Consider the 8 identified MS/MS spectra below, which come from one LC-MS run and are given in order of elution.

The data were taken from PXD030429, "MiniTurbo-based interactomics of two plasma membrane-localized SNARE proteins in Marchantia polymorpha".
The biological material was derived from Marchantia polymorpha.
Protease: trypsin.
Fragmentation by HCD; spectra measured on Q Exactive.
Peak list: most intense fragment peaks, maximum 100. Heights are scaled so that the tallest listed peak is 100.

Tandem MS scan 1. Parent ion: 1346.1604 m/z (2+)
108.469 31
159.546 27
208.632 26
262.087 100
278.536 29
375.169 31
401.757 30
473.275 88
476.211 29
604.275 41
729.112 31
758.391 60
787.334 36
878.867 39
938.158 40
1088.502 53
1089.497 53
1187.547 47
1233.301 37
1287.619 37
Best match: NM[Oxidation]ITGAAQMDGAILVVSGADGPMPQTK at M+2
Probability: 0.90
Explained intensity: 53%
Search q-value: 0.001
Fragment assignments: 262.087: b2 | 473.275: y4 | 758.391: y7 | 1089.497: y11 isotope | 1088.502: y11 | 604.275: b6 | 375.169: b3 | 476.211: b4

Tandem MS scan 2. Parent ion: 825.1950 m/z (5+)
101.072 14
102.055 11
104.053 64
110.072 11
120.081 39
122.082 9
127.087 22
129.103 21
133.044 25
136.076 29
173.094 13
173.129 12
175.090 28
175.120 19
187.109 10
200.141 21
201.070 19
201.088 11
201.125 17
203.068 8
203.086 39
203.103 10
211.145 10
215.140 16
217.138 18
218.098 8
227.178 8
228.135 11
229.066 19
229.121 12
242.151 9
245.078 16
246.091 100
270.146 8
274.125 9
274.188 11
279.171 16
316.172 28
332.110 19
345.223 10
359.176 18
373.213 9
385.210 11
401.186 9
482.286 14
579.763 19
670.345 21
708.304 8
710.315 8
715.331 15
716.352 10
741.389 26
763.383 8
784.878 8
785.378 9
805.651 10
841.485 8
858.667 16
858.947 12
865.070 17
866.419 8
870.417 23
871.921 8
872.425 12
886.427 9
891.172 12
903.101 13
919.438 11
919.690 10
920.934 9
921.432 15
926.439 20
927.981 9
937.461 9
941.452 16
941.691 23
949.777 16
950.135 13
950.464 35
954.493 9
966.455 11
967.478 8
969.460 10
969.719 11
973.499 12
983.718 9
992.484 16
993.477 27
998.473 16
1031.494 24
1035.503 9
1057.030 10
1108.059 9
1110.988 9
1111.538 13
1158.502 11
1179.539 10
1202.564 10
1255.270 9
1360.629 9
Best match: MNLSDEVDLEDYVSRPDKISAAEISAIC[Carbamidomethyl]QEAGMHAVR at M+2
Probability: 0.90
Explained intensity: 38%
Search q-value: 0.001
Fragment assignments: 246.091: b2 | 104.053: imm(M) | 950.464: b26 3+ | 136.076: imm(Y) | 741.389: y7 | 133.044: imm(C(cam)) | 870.417: y8 | 670.345: y6 | 579.763: y10 2+ | 229.066: b2-NH3 | 332.110: internal SDE | 175.120: y1 | 359.176: b3 | 998.473: y9 | 715.331: y13 2+ | 101.072: imm(Q) | 482.286: y4 | 872.425: y16 2+ isotope | 274.188: y2 | 385.210: internal AAEI | 110.072: imm(H) | 102.055: imm(E) | 1158.502: y10 | 345.223: y3 | 785.378: y22 3+ | 871.921: y16 2+ | 218.098: a2 | 866.419: y24 3+

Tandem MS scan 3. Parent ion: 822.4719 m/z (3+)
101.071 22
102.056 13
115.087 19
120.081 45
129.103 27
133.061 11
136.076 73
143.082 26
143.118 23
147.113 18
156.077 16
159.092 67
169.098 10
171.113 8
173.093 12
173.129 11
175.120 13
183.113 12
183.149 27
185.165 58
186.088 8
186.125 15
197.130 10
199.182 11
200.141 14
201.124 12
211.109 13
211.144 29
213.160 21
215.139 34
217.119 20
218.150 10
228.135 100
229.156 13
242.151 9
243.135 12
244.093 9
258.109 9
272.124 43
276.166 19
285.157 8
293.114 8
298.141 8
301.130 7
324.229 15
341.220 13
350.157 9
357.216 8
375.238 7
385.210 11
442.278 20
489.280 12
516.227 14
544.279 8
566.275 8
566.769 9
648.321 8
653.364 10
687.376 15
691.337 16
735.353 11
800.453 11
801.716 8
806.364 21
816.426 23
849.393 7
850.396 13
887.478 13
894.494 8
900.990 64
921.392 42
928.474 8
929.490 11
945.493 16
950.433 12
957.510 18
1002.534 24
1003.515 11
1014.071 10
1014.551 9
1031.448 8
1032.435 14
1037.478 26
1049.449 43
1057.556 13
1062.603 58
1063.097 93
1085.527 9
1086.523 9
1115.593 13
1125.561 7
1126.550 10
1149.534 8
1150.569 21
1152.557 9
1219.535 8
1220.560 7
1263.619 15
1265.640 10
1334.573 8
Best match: LNLPILPTTTIGSFPQTPELRR at M+1
Probability: 0.90
Explained intensity: 25%
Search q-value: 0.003
Fragment assignments: 228.135: b2 | 1063.097: y19 2+ isotope | 900.990: y16 2+ | 1062.603: y19 2+ | 120.081: imm(F) | 101.071: imm(Q) | 200.141: a2 | 211.109: b2-NH3 | 341.220: b3 | 175.120: y1 | 102.056: imm(E) | 653.364: y5-NH3 | 1014.071: y18 2+

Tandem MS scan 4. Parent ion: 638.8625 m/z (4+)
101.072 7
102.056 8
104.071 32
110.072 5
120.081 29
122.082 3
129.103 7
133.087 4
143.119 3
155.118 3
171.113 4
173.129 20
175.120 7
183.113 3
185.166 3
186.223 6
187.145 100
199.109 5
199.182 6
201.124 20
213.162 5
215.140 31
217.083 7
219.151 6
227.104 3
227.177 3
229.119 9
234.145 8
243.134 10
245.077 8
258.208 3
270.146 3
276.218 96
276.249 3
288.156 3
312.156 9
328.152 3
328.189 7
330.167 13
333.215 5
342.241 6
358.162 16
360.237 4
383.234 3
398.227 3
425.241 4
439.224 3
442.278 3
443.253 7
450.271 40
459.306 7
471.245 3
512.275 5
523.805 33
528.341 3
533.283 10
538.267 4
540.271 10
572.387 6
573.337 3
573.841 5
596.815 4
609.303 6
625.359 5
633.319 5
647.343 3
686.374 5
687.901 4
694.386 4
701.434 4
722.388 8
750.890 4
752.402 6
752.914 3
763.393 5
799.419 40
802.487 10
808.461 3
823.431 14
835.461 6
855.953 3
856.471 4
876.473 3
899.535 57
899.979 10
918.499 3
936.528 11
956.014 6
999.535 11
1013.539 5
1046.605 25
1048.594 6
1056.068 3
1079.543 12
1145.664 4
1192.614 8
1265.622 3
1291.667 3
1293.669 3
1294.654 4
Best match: TLTAVHEAILEDLVFPTEIVGKR at M+1
Probability: 0.99
Explained intensity: 53%
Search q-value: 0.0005
Fragment assignments: 187.145: a2 | 899.535: y8 | 450.271: y8 2+ | 523.805: y9 2+ | 215.140: b2 | 120.081: imm(F) | 1046.605: y9 | 201.124: internal DL-CO | 358.162: internal LED | 823.431: b8 | 936.528: b9 | 802.487: y7 | 243.134: internal LE | 229.119: internal DL | 245.077: internal ED | 102.056: imm(E) | 443.253: internal TEIV | 328.189: internal DLV | 217.083: internal ED-CO | 175.120: y1 | 459.306: y4 | 572.387: y5 | 199.182: internal IL-CO | 752.402: b7 | 199.109: internal PT | 573.841: y10 2+ isotope | 213.162: internal LV | 110.072: imm(H) | 171.113: internal AV | 701.434: y6 | 360.237: y3 | 1145.664: y10 | 227.177: internal IL | 918.499: b9-H2O | 185.166: internal LV-CO | 1293.669: b12 | 442.278: y4-NH3 | 328.152: internal PTE | 471.245: internal ILED | 808.461: y14 2+ | 647.343: b12 2+ | 143.119: internal AV-CO | 573.337: y10 2+

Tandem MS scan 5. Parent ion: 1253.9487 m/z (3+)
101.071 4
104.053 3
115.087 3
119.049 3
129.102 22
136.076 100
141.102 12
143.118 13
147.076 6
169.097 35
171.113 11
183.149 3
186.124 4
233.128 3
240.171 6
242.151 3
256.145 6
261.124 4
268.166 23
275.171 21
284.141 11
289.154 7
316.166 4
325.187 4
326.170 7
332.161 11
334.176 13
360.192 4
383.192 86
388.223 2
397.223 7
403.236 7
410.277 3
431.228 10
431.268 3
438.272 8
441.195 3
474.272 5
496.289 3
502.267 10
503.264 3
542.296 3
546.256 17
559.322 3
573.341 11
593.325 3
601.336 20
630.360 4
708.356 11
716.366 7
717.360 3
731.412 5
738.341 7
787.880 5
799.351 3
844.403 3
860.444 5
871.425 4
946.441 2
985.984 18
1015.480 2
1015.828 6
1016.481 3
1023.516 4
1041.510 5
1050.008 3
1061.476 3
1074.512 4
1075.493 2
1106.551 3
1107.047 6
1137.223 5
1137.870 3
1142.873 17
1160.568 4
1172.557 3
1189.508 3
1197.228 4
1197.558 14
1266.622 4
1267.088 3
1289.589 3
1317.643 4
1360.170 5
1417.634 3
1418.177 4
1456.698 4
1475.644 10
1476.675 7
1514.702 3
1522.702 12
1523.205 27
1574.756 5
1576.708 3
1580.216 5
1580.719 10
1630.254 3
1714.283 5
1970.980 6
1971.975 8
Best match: GIYPAVDPLDSTSTMLQPWIVGEEHYETAQGVKQ
Probability: 0.99
Explained intensity: 58%
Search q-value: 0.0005
Fragment assignments: 136.076: imm(Y) | 383.192: internal PAVD | 268.166: internal PAV | 275.171: y2 | 601.336: b6 | 985.984: y17 2+ | 334.176: b3 | 143.118: a2 | 573.341: a6 | 171.113: b2 | 332.161: internal YPA | 502.267: b5 | 431.228: b4 | 1971.975: y17 isotope | 326.170: internal DPL | 397.223: internal PWI | 738.341: y13 2+ | 403.236: a4 | 716.366: b7 | 147.076: y1 | 1970.980: y17 | 1107.047: y19 2+ isotope | 1360.170: y24 2+ | 1574.756: y14 | 731.412: y7 | 1041.510: b10 | 474.272: a5 | 860.444: y8 | 787.880: y14 2+ | 630.360: y6 | 1023.516: y9 | 316.166: b3-H2O | 1160.568: y10 | 101.071: imm(Q) | 441.195: internal DPLD | 1106.551: y19 2+ | 1050.008: y18 2+ | 104.053: imm(M) | 431.268: y4 | 542.296: y5-NH3 | 559.322: y5 | 593.325: internal PAVDPL | 844.403: y15 2+ | 1289.589: y11 | 496.289: internal PWIV

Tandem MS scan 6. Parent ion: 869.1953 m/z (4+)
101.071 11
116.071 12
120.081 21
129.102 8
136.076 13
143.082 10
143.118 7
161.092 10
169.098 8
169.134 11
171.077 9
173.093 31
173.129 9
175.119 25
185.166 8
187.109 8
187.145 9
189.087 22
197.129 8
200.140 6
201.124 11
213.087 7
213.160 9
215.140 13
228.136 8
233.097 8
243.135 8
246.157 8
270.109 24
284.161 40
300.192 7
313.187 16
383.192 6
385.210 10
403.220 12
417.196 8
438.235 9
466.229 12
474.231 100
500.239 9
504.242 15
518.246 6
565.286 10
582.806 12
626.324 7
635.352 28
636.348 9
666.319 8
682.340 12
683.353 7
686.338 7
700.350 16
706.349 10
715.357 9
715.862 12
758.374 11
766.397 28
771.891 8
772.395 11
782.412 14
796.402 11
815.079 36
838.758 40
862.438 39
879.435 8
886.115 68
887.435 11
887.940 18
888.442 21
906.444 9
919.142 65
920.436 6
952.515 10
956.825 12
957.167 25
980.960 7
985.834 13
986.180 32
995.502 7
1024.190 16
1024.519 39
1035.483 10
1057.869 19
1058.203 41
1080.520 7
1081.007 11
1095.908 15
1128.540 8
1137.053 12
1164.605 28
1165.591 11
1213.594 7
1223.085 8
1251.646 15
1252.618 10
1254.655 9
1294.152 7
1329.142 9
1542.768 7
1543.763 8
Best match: STLTDSLVAAAGIIAQADAGDVRLTDTRADEAER at M+1
Probability: 0.99
Explained intensity: 60%
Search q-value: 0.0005
Fragment assignments: 474.231: y8 2+ | 886.115: y26 3+ | 919.142: y27 3+ | 1058.203: y31 3+ isotope | 284.161: b3-H2O | 838.758: y24 3+ | 862.438: y25 3+ | 1024.519: y30 3+ isotope | 815.079: y23 3+ | 766.397: y13 2+ | 957.167: y28 3+ isotope | 175.119: y1 | 189.087: b2 | 888.442: y16 2+ isotope | 1057.869: y31 3+ | 887.940: y16 2+ | 1024.190: y30 3+ | 700.350: b7-H2O | 313.187: internal IAQ | 504.242: y4 | 215.140: internal TL | 985.834: y29 3+ | 403.220: b4 | 956.825: y28 3+ | 1137.053: y21 2+ | 101.071: imm(Q) | 758.374: y21 3+ | 201.124: internal SL | 143.082: internal AA | 161.092: a2 | 385.210: b4-H2O | 187.145: internal TL-CO | 213.160: internal LV | 171.077: b2-H2O | 500.239: b5-H2O | 1254.655: b26-H2O 2+ | 173.129: internal SL-CO | 197.129: internal TL-H2O | 185.166: internal LV-CO | 417.196: internal LTDS | 1128.540: y21-NH3 2+ | 1080.520: y20 2+ | 300.192: internal SLV | 1213.594: y23-NH3 2+ | 518.246: b5

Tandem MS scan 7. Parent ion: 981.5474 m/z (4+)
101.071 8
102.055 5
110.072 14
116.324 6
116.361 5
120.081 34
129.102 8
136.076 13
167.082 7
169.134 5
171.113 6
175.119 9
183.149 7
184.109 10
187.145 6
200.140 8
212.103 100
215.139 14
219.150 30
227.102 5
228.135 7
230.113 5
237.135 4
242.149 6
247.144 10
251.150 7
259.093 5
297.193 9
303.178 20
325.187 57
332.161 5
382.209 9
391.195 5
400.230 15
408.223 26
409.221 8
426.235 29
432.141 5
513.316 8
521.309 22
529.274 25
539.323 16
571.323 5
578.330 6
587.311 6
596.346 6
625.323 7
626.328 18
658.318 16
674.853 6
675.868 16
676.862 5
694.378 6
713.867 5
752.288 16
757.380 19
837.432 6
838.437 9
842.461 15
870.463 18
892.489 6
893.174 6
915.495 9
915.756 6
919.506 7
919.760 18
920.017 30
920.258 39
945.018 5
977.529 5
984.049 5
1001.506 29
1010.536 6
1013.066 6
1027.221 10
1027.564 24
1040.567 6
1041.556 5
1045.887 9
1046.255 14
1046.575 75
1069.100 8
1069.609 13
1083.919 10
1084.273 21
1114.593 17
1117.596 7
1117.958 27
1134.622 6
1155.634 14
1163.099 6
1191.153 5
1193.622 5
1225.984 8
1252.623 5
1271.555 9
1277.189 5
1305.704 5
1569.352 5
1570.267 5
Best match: FVPNITIGPLVVDAIRPTTELPLDVHLMIVEPEQR at M+1
Probability: 0.98
Explained intensity: 48%
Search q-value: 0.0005
Fragment assignments: 1046.575: y28 3+ | 325.187: internal PNI | 120.081: imm(F) | 219.150: a2 | 920.017: y33 4+ isotope | 426.235: internal PNIT | 1001.506: y8 | 1117.958: y30 3+ | 529.274: y4 | 1027.564: y27 3+ | 1084.273: y29 3+ | 303.178: y2 | 757.380: y6 | 919.760: y33 4+ | 626.328: y10 2+ | 870.463: y7 | 1114.593: y9 | 658.318: y5 | 675.868: y11 2+ | 842.461: b8 | 1155.634: y31 3+ | 110.072: imm(H) | 247.144: b2 | 838.437: y14 2+ | 175.119: y1 | 101.071: imm(Q) | 102.055: imm(E) | 571.323: b5 | 1569.352: y28 2+

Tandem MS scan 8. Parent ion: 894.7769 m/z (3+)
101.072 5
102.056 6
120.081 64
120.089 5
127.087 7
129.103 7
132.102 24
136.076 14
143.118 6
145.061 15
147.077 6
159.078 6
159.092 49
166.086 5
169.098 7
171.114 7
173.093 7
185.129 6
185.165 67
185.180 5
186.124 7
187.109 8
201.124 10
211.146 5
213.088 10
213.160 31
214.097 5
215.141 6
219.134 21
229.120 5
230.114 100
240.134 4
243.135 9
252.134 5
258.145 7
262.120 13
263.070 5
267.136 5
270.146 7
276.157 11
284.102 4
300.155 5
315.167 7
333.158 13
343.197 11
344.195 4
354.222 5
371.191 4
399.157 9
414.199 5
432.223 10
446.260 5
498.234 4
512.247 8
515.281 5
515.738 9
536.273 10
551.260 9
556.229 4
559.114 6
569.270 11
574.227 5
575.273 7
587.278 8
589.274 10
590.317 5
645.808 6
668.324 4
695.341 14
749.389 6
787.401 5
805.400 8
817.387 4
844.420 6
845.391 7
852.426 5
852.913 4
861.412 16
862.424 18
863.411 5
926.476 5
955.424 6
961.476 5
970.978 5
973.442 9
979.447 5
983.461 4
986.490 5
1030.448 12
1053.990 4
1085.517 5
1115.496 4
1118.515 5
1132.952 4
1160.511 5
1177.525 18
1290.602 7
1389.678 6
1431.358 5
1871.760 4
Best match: LADNC[Carbamidomethyl]TGLQGFLVFNAVGGGTGSGLGSL
Probability: 0.99
Explained intensity: 32%
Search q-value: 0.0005
Fragment assignments: 120.081: imm(F) | 132.102: y1 | 219.134: y2 | 862.424: y11 | 1177.525: b11 | 333.158: internal QGF | 1030.448: b10 | 276.157: y3 | 432.223: internal VFNA | 201.124: y2-H2O | 973.442: b9 | 805.400: y10 | 1290.602: b12 | 845.391: b8 | 258.145: y3-H2O | 315.167: internal GSGL | 185.129: b2 | 844.420: y11-H2O | 955.424: b9-H2O | 1389.678: b13 | 961.476: y12 | 1160.511: b11-NH3 | 101.072: imm(Q) | 590.317: y7 | 414.199: b4 | 300.155: b3 | 515.281: y6-H2O | 574.227: b5 | 446.260: y5 | 787.401: y10-H2O | 556.229: b5-H2O | 817.387: a8